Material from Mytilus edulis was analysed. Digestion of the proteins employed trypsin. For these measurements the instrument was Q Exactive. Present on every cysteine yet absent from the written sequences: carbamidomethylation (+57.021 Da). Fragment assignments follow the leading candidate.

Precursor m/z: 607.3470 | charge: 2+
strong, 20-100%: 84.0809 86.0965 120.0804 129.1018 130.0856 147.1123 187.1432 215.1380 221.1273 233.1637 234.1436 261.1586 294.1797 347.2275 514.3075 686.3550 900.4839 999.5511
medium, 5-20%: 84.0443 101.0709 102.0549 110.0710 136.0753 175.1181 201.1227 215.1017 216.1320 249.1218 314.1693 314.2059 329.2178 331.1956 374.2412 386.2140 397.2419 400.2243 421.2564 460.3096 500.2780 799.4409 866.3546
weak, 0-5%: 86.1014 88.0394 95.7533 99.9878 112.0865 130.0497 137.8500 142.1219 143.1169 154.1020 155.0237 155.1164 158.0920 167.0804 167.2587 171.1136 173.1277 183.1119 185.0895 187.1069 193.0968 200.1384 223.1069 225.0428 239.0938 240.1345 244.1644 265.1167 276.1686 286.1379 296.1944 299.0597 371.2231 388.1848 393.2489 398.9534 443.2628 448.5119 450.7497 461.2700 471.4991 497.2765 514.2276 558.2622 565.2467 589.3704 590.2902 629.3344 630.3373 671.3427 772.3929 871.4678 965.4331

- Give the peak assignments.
  147.1123 = y1 +K, 514.3075 = y4 +PNR, 629.3344 = y5 +D, 686.3550 = y6 +G, 799.4409 = y7 +I, 400.2243 = y7 2+, 900.4839 = y8 +T, 450.7497 = y8 2+, 999.5511 = y9 +V, 500.2780 = y9 2+, 215.1380 = b2 +TI, 314.2059 = b3 +V, 129.1018 = y1-H2O, 130.0856 = y1-NH3, 497.2765 = y4-NH3, 296.1944 = b3-H2O, 397.2419 = b4-H2O, 187.1432 = a2, 286.1379 = internal IGD, 84.0809 = imm K-NH3, 86.0965 = imm L/I, 88.0394 = imm D, 112.0865 = imm R-NH3

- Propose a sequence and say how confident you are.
  1) TIVTIGDPNRK: near certain, 99%